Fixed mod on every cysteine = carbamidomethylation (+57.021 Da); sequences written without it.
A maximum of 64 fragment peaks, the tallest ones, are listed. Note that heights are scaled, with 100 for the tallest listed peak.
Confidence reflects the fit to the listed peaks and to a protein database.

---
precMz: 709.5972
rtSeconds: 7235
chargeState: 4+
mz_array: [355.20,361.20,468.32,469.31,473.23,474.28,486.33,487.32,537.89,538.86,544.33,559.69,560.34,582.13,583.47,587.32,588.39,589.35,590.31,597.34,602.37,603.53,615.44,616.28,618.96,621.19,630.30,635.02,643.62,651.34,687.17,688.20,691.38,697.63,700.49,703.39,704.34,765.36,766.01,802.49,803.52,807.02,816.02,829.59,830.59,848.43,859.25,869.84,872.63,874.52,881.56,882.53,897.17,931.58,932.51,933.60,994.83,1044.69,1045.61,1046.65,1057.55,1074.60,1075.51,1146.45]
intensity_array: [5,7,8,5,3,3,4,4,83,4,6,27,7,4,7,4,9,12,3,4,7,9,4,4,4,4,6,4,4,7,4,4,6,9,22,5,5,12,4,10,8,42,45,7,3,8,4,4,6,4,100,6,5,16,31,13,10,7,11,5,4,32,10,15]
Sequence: YKEHSPDLVTMDITMPEMDGITALK (99%)
Modifications: none | Formula: C123H199N29O41S3 | Calculated mass: 2834.3540 Da | Explained intensity: 52% | Source protein: Chemotaxis protein CheY (cheY, P24072) | Position in protein: 43-67 | Organism: Bacillus subtilis
Marked peaks: 537.89 = y10(2+) | 588.39 = b15(3+) | 602.37 = y6 | 603.53 = y11(2+) | 765.36 = b13(2+) | 807.02 = b14-H2O(2+) | 816.02 = b14(2+) | 848.43 = y8 | 881.56 = b15(2+) | 994.83 = b17(2+) | 1057.55 = y10-NH3 | 1074.60 = y10 | 1075.51 = y10 isotope | 1146.45 = b20(2+)

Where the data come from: This one is from Bacillus subtilis subsp. subtilis str. 168. Sample details: strain: 168 trp+; material: cells; extract: trypsin digest; method: LTQ Orbitrap Elite, CID. Protease used: trypsin. Acquired with CID fragmentation. Fragment m/z values are accurate only to about 0.5.